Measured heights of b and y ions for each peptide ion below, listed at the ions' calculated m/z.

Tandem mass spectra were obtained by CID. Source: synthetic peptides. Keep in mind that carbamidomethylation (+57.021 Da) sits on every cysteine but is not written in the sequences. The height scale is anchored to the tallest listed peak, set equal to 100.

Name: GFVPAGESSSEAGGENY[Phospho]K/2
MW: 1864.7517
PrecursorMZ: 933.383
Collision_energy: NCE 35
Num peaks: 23
472.2554 1 b5
504.1854 2 y3
658.3195 2 b7
669.2483 2 y12(2+)
690.2495 2 y5
697.7590 1 y13(2+)
733.2776 2 y14(2+)
745.3515 2 b8
747.2709 5 y6
781.8040 100 y15(2+)
818.3080 5 y7
831.3381 8 y16(2+)
832.3835 1 b9
904.8724 2 y17(2+)
1034.3827 3 y9
1048.4581 2 b11
1119.4952 2 b12
1121.4147 3 y10
1176.5167 1 b13
1208.4467 5 y11
1362.5808 2 b15
1394.5107 4 y13
1562.6006 8 y15

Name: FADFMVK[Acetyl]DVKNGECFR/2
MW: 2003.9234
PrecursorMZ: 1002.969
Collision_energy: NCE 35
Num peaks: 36
322.1874 3 y2
334.1397 8 b3
481.2082 3 b4
482.2180 23 y3
505.2478 2 y8(2+)
548.2626 3 b9(2+)
562.7613 3 y9(2+)
611.2606 6 y4
612.2487 13 b5
647.8141 7 y10(2+)
668.2820 42 y5
669.3315 6 b11(2+)
697.8423 14 b12(2+)
711.3171 17 b6
762.8685 12 y12(2+)
782.3250 77 y6
836.4027 85 y13(2+)
842.3789 1 b14(2+)
881.4226 22 b7
893.9162 28 y14(2+)
910.4200 82 y7
915.9131 2 b15(2+)
929.4348 9 y15(2+)
1009.4884 58 y8
1095.5179 23 b9
1124.5153 83 y9
1223.6129 3 b10
1294.6208 100 y10
1337.6559 18 b11
1393.6892 43 y11
1394.6772 15 b12
1523.7198 11 b13
1524.7297 21 y12
1671.7982 2 y13
1683.7505 2 b14
1830.8190 3 b15

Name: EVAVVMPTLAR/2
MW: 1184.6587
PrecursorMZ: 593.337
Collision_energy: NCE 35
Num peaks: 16
229.1183 8 b2
246.1561 2 y2
300.1554 11 b3
399.2238 29 b4
443.7626 3 y8(2+)
460.2878 1 y4
479.2811 12 y9(2+)
498.2922 24 b5
528.8154 1 y10(2+)
557.3406 55 y5
629.3327 17 b6
688.3810 66 y6
787.4495 100 y7
886.5179 13 y8
957.5550 20 y9
1011.5543 1 b10

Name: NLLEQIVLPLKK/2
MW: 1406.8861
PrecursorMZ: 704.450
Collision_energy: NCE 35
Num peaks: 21
228.1343 10 b2
275.2078 6 y2
341.2183 27 b3
388.2918 2 y3
470.2609 16 b4
485.3446 100 y4
534.3448 4 y9(2+)
590.8868 58 y10(2+)
598.3195 65 b5
631.3976 1 b11(2+)
647.4288 11 y11(2+)
697.4971 53 y6
711.4036 9 b6
810.4720 70 b7
923.5560 26 b8
938.6397 47 y8
1020.6088 2 b9
1067.6823 67 y9
1133.6929 6 b10
1180.7664 34 y10
1261.7878 3 b11

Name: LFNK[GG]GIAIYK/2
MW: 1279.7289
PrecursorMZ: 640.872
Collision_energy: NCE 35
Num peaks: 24
261.1598 14 b2
310.1761 85 y2
332.7050 1 y6(2+)
375.2027 4 b3
394.2267 5 b6(2+)
423.2602 34 y3
429.7452 2 b7(2+)
453.7740 5 y7(2+)
486.2873 3 b8(2+)
494.2973 66 y4
510.7955 74 y8(2+)
567.8190 4 b9(2+)
584.3297 45 y9(2+)
607.3813 16 y5
617.3406 30 b4
664.4028 53 y6
674.3621 7 b5
787.4461 46 b6
858.4832 24 b7
906.5407 15 y7
971.5673 100 b8
1020.5837 44 y8
1134.6306 28 b9
1167.6521 2 y9

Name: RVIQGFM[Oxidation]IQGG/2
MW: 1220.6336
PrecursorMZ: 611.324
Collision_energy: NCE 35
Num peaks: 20
256.1768 2 b2
261.1194 7 y3
351.2083 1 b6(2+)
369.2609 23 b3
374.2034 5 y4
424.7260 13 b7(2+)
481.2680 30 b8(2+)
497.3195 23 b4
521.2388 15 y5
545.2973 100 b9(2+)
554.3409 10 b5
573.8080 54 b10(2+)
668.3073 3 y6
701.4093 30 b6
725.3287 13 y7
848.4447 36 b7
853.3873 24 y8
961.5288 34 b8
966.4713 4 y9
1089.5874 2 b9

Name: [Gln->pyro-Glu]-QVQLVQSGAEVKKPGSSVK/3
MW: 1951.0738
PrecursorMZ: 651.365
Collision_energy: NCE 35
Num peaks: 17
211.1077 2 b2
339.1663 35 b3
452.2504 34 b4
465.2926 1 y9(2+)
529.8138 1 y10(2+)
551.3188 15 b5
565.3324 1 y11(2+)
574.3195 3 y6
593.8431 11 y12(2+)
637.3591 18 y13(2+)
701.3884 100 y14(2+)
702.4145 21 y7
750.9227 81 y15(2+)
766.4094 2 b7
766.9252 1 b15(2+)
807.4647 35 y16(2+)
871.4940 1 y17(2+)

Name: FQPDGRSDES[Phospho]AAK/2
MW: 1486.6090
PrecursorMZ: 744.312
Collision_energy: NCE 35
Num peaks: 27
276.1343 31 b2
289.1870 4 y3
373.1870 2 b3
452.2014 9 b8(2+)
456.1854 7 y4
488.2140 9 b4
500.7084 4 y9(2+)
516.7227 2 b9(2+)
545.2354 2 b5
558.2219 100 y10(2+)
585.2280 7 y5
600.2219 3 b10(2+)
606.7482 99 y11(2+)
635.7404 7 b11(2+)
670.7775 1 y12(2+)
671.2590 8 b12(2+)
700.2549 7 y6
701.3365 11 b6
787.2869 3 y7
788.3686 3 b7
903.3955 31 b8
1000.4095 15 y9
1032.4381 8 b9
1115.4365 17 y10
1212.4893 35 y11
1270.4736 1 b11
1341.5107 8 b12